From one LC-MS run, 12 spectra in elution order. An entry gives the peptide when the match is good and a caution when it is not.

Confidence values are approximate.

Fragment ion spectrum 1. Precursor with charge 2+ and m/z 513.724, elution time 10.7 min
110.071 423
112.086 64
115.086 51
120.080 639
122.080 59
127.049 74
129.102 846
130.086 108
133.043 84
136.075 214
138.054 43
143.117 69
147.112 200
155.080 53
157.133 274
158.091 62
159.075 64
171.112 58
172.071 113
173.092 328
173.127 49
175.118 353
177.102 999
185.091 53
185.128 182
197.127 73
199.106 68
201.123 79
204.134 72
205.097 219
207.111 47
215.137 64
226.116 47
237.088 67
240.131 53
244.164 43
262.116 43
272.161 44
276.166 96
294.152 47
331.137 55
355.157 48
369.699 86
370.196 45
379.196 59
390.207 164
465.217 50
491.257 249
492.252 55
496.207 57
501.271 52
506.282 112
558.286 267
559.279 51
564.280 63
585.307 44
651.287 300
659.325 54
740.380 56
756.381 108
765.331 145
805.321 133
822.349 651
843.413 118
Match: GFGNC[Carbamidomethyl]TNTR, 0.99
Modifications: carbamidomethylation on C5 | Peptide ends: one end was not made by the enzyme
Marked peaks:
imm(R-NH3): 112.086
imm(F): 120.080
imm(C(cam)): 133.043
y1-NH3: 158.091
internal GN: 172.071
y1: 175.118
a2: 177.102
b2: 205.097
b3: 262.116
y2: 276.166
y3: 390.207
y4: 491.257
y5: 651.287
y6: 765.331
y7-NH3: 805.321
y7: 822.349

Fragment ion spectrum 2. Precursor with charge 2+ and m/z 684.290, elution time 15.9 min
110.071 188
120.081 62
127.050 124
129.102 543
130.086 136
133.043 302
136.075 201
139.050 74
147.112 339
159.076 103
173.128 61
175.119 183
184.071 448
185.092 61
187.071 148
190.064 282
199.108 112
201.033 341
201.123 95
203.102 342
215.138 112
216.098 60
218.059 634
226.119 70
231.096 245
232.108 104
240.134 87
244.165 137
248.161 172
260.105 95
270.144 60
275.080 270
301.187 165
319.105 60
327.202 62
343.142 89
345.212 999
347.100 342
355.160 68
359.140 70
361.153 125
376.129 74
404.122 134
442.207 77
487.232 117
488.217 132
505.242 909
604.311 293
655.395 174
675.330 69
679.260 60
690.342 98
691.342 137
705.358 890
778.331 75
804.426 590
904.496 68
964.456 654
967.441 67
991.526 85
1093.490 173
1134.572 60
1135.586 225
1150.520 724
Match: GC[Carbamidomethyl]GEC[Carbamidomethyl]VTVC[Carbamidomethyl]PTK, 0.99
Modifications: carbamidomethylation on C2, carbamidomethylation on C5 and carbamidomethylation on C9 | Peptide ends: one end was not made by the enzyme
Marked peaks:
y1-H2O: 129.102
y1-NH3: 130.086
imm(C(cam)): 133.043
y1: 147.112
internal GE-CO: 159.076
internal VT-CO: 173.128
internal GE: 187.071
a2: 190.064
internal PT: 199.108
internal VT: 201.123
b2: 218.059
internal C[Carbamidomethyl]V-CO: 232.108
y2: 248.161
internal C[Carbamidomethyl]V: 260.105
b3: 275.080
y3-H2O: 327.202
internal C[Carbamidomethyl]VT-H2O: 343.142
y3: 345.212
internal C[Carbamidomethyl]GE: 347.100
internal C[Carbamidomethyl]PT: 359.140
internal C[Carbamidomethyl]VT: 361.153
a4: 376.129
b4: 404.122
y4-H2O: 487.232
y4-NH3: 488.217
y4: 505.242
y5: 604.311
y6: 705.358
y7: 804.426
y8: 964.456
y9: 1093.490
y10: 1150.520

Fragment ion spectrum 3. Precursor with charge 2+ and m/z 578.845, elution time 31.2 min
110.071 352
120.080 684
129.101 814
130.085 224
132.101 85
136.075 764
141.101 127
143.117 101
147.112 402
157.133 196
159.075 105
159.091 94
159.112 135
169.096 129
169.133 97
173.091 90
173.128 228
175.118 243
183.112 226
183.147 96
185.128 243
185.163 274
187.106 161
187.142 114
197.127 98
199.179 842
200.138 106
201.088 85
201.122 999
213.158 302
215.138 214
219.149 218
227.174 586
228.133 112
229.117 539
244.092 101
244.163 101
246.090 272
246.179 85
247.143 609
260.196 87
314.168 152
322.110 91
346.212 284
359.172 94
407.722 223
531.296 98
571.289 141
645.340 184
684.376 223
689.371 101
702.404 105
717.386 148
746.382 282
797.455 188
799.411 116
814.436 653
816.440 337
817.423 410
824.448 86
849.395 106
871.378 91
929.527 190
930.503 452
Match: LILATGGPGMVK, 0.90 or IILATGGPGMVK, 0.10
The sequence fits with Ile and with Leu.
Modifications: none
Marked peaks (top candidate):
y1-H2O: 129.101
y1-NH3: 130.085
y1: 147.112
a2: 199.179
b2: 227.174
y2: 246.179
y5: 531.296
y6-NH3: 571.289
y7: 645.340
y8: 746.382
y9-H2O: 799.411
y9: 817.423
y10: 930.503

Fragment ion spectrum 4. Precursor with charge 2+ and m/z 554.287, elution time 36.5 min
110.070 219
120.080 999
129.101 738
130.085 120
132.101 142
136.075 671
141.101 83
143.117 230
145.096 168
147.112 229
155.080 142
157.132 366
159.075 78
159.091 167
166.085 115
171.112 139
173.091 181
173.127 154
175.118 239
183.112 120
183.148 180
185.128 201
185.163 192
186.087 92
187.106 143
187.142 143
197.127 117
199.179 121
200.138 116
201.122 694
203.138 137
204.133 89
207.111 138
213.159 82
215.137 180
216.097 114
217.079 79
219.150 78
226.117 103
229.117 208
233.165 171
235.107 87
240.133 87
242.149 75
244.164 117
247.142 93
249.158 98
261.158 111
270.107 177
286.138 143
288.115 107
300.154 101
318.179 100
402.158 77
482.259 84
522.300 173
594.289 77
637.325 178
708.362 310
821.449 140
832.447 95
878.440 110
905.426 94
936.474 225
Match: LFGSVTNADIA, 0.30 or other, 0.70
Marked peaks:
imm(F): 120.080
y2-H2O: 185.128
y2: 203.138
a2: 233.165
b2: 261.158
y3-H2O: 300.154
b3: 318.179
b9: 905.426

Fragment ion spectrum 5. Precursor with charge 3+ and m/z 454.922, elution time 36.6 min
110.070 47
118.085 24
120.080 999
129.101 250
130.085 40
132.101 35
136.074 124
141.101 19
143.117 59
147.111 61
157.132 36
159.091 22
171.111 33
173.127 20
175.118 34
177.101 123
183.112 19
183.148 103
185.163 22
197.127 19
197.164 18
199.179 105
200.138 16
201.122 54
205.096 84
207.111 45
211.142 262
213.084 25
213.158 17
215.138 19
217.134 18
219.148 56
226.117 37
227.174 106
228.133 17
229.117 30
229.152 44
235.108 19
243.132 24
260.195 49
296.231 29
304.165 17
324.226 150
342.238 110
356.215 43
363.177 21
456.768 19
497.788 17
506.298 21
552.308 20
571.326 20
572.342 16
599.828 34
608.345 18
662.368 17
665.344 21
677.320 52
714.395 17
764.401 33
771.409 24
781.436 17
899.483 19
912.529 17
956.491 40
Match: FGFVVRPDANKL, 0.65 or other, 0.35
Marked peaks:
imm(F): 120.080
y1: 132.101
a2: 177.101
b2: 205.096
y2: 260.195
internal GFV: 304.165
y8++: 456.768
y9-NH3++: 497.788
y9++: 506.298
y10-NH3++: 571.326
y11-NH3++: 599.828
y11++: 608.345
y8: 912.529

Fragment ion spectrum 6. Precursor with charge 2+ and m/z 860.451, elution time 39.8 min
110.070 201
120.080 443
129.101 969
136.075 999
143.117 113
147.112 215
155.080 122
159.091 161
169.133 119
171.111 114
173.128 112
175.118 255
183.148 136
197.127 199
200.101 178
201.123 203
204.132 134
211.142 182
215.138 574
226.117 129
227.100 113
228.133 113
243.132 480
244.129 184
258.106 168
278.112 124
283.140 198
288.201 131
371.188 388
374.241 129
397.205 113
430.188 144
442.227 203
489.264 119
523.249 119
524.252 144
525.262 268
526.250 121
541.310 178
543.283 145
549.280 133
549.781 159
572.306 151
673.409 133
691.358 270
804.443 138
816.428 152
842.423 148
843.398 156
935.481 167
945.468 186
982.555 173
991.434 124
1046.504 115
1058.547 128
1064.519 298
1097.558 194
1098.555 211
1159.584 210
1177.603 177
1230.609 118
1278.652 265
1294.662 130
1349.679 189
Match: LEQATIEMLGTADKVT, 0.90
Modifications: none | Peptide ends: one end was not made by the enzyme
Marked peaks:
y2-H2O: 201.123
a2: 215.138
b2: 243.132
b3: 371.188
internal EQAT: 430.188
b4: 442.227
y10-NH3++: 524.252
b5-H2O: 525.262
b5-NH3: 526.250
y7: 691.358
y8: 804.443
y9: 935.481
y10-H2O: 1046.504
y10: 1064.519
y11-H2O: 1159.584
y11: 1177.603
y12: 1278.652
y13: 1349.679

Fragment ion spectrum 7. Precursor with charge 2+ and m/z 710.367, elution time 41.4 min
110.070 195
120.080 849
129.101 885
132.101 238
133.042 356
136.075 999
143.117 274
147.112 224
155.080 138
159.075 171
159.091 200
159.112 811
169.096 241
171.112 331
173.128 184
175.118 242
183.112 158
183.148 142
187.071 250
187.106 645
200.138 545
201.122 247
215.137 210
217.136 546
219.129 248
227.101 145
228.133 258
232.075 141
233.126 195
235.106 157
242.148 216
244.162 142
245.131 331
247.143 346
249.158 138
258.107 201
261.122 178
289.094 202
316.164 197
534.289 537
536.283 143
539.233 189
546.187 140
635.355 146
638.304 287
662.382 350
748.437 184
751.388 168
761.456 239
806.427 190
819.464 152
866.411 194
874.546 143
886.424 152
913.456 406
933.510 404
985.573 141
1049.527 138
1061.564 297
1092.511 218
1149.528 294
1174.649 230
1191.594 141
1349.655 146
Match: ADAC[Carbamidomethyl]QIVKPAFSL, 0.99
Modifications: carbamidomethylation on C4 | Peptide ends: one end was not made by the enzyme
Marked peaks:
imm(F): 120.080
y1: 132.101
imm(C(cam)): 133.042
a2: 159.075
b2: 187.071
y2-H2O: 201.122
y2: 219.129
b3: 258.107
y5: 534.289
b5: 546.187
y6: 662.382
y7: 761.456
y8: 874.546
y9-NH3: 985.573

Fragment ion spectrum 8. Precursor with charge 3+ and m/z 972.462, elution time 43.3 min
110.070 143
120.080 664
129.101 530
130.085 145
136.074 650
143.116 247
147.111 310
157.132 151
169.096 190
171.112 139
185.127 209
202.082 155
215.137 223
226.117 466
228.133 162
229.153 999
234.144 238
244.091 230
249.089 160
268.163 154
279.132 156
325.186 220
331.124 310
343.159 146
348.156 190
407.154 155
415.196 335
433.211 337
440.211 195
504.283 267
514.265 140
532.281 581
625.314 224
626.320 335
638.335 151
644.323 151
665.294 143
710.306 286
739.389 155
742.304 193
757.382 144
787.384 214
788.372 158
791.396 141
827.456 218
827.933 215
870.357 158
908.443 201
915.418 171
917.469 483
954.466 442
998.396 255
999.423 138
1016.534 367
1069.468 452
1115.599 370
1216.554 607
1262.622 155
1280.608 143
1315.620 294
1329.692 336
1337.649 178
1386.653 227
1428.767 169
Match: AITM[Oxidation]VPQDSQADQQAVFDYC[Carbamidomethyl]VANISK, 0.90
Modifications: oxidation on M4 and carbamidomethylation on C20
Marked peaks:
imm(F): 120.080
y1-H2O: 129.101
y1-NH3: 130.085
imm(Y): 136.074
y1: 147.111
a2: 157.132
b2: 185.127
y2: 234.144
b3-H2O: 268.163
internal VPQ: 325.186
internal QDS: 331.124
internal TM[Oxidation]V: 348.156
b4-H2O: 415.196
b4: 433.211
internal VPQD: 440.211
a5: 504.283
b5-H2O: 514.265
b5: 532.281
b7-H2O: 739.389
b7: 757.382
y7: 791.396
y8: 954.466
y9: 1069.468
y10: 1216.554
y11: 1315.620
y12: 1386.653

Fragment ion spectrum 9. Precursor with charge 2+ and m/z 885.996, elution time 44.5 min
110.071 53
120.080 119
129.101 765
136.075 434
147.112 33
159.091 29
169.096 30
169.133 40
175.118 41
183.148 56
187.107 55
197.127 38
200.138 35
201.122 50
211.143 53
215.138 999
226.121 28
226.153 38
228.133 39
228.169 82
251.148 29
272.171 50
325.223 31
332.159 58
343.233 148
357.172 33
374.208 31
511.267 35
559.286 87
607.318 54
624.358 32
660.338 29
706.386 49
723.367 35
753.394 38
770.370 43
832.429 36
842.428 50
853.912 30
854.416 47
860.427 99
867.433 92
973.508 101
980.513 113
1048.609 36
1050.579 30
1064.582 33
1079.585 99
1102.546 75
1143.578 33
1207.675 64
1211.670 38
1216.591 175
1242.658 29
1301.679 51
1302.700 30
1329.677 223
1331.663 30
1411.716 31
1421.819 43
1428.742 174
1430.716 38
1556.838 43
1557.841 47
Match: VSYPIYHIENIVKPV, 0.99
Modifications: none | Peptide ends: one end was not made by the enzyme
Marked peaks:
imm(H): 110.071
imm(Y): 136.075
b2-H2O: 169.096
internal PI-CO: 183.148
b2: 187.107
y2-H2O: 197.127
internal NI-CO: 200.138
internal PI: 211.143
y2: 215.138
internal KP: 226.153
internal NI: 228.133
internal VK: 228.169
internal HI: 251.148
y3-H2O: 325.223
b3-H2O: 332.159
y3: 343.233
internal IEN: 357.172
internal YPI: 374.208
internal PIYH: 511.267
b6: 723.367
a7: 832.429
b7: 860.427
b8: 973.508
y9: 1048.609
b9: 1102.546
y10: 1211.670
b10: 1216.591
a11: 1301.679
b11: 1329.677
b12-NH3: 1411.716
y12: 1421.819
b12: 1428.742
b13: 1556.838
b13 isotope: 1557.841

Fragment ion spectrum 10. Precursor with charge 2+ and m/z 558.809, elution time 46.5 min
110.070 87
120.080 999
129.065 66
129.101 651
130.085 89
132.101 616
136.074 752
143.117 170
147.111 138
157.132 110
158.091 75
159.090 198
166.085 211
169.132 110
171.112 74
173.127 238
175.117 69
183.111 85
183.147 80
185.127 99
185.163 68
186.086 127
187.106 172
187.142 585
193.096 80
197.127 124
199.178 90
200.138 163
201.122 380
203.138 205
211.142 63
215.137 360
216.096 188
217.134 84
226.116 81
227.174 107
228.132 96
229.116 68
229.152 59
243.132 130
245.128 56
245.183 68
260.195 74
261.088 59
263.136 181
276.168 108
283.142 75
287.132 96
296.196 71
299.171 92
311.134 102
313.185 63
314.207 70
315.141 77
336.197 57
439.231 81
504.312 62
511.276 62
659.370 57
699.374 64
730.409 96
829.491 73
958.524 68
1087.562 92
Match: FKYFLSQAL, 0.60 or other, 0.40
Marked peaks:
imm(F): 120.080
y1: 132.101
imm(Y): 136.074
y2-H2O: 185.127
y2: 203.138
b2: 276.168
internal SQA: 287.132
y3-H2O: 313.185
b3: 439.231
b5: 699.374

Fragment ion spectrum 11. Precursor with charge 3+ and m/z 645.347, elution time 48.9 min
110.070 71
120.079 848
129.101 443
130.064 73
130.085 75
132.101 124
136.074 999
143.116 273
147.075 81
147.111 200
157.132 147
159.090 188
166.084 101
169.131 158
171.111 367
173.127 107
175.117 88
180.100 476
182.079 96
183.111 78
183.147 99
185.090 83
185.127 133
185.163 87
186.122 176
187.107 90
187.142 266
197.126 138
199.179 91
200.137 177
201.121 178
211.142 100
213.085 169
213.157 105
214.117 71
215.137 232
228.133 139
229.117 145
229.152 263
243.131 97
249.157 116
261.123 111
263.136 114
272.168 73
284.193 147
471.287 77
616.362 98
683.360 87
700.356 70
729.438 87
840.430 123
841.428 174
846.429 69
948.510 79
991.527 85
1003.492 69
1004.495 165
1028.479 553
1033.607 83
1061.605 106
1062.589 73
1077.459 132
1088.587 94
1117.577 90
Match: TKNPLEYPDFLEVQLK, 0.80 or other, 0.20
Marked peaks:
imm(F): 120.079
y1-H2O: 129.101
y1-NH3: 130.085
imm(Y): 136.074
y1: 147.111
y3-NH3++: 186.122
y5: 616.362
b6: 683.360
y6: 729.438
b7: 846.429
y8: 991.527
y9: 1088.587

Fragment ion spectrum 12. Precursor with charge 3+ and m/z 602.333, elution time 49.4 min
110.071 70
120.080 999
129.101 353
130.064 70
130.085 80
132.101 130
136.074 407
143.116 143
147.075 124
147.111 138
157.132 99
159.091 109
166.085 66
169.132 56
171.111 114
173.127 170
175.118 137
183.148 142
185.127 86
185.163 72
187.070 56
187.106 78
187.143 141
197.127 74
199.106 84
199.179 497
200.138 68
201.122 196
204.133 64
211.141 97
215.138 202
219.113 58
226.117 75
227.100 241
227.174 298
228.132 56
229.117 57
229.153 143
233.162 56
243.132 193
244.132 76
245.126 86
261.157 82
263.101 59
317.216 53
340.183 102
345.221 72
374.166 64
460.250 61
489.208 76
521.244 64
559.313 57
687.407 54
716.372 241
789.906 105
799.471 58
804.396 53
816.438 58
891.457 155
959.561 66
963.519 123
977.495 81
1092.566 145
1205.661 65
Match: IIFPEIEFEKVDAVR, 0.99
Modifications: none | Peptide ends: one end was not made by the enzyme
Marked peaks:
imm(F): 120.080
y1: 175.118
a2: 199.179
b2: 227.174
internal PEI: 340.183
y3: 345.221
internal FPE: 374.166
y4: 460.250
y5: 559.313
y6: 687.407
y12++: 716.372
y13++: 789.906
y7: 816.438
y8: 963.519
y9: 1092.566
y10: 1205.661

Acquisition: Ex vivo fecal microbiota cultured with drugs; proteins trypsin-digested; label-free nanoLC-MS/MS on C18 tip column, 1 h gradient, Orbitrap Exploris 480, DDA top-15 HCD. Sample details: organism: human gut metagenome; material: feces (ex vivo cultured gut microbiota). Digest: trypsin. The mass spectrometer used was Orbitrap Exploris 480, with HCD as the fragmentation method.